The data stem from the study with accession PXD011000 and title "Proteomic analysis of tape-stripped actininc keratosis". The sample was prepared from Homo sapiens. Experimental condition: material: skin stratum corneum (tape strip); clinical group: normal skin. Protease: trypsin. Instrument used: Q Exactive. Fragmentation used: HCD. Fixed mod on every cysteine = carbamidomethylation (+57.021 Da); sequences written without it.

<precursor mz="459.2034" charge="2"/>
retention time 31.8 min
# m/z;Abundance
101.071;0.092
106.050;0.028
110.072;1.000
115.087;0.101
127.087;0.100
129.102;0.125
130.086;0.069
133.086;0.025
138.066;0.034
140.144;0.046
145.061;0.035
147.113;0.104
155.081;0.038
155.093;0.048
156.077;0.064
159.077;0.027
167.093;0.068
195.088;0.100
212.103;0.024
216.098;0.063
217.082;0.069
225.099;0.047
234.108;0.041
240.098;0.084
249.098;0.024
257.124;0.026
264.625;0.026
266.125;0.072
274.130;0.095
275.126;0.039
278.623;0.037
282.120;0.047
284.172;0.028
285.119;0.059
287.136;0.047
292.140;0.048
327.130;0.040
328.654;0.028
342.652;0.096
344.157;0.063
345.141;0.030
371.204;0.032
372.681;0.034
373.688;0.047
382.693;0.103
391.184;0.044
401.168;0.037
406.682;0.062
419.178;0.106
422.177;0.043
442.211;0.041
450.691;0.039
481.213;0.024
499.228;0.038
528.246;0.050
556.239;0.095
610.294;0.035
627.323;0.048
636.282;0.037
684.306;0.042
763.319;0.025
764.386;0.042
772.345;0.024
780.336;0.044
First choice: HGSHHQQS 0.99
Monoisotopic mass: 916.3900 Da
Precursor error: +2.5 ppm
Share of listed intensity explained: 59%
Bonds covered: 7 of 7
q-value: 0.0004
Species: Homo sapiens
Peak labels:
101.071	Q immonium
106.050	y1+
110.072	H immonium
145.061	int(GS)
167.093	a2+
195.088	b2+
216.098	y2-H2O+
217.082	y2-NH3+
225.099	int(SH)
234.108	y2+
257.124	int(QQ)
266.125	int(HQ)
275.126	int(HH)
278.623	b5++
282.120	b3+
342.652	b6++
344.157	y3-H2O+
345.141	y3-NH3+
391.184	a4+
401.168	b4-H2O+
406.682	b7++
419.178	b4+
450.691	parent-NH3++
481.213	y4-H2O+
499.228	y4+
528.246	a5+
556.239	b5+
636.282	y5+
763.319	y7-NH3+
780.336	y7+